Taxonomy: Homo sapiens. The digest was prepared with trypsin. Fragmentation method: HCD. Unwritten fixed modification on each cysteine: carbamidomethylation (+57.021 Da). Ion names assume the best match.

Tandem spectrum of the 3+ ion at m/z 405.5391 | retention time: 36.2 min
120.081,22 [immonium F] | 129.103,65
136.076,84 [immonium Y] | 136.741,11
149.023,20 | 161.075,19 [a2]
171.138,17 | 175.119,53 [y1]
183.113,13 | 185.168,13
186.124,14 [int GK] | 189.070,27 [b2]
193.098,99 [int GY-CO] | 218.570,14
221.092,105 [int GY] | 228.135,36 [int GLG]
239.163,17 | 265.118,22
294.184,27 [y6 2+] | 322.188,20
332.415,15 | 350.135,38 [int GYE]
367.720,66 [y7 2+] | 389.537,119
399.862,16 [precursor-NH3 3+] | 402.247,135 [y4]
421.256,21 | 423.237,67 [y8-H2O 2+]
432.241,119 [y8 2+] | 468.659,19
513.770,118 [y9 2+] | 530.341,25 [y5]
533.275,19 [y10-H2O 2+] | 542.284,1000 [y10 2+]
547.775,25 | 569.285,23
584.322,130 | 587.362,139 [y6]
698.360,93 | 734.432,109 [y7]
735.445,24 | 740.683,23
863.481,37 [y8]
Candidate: MGYEFGKGLGR (99%)
Precursor mass error: +3.4 ppm | Backbone bonds with an ion: 8 of 10 | Protein match: Zinc finger CCCH-type with G patch domain-containing protein (ZGPAT, Q8N5A5) | Organism: Homo sapiens | Measured neutral mass: 1213.595 Da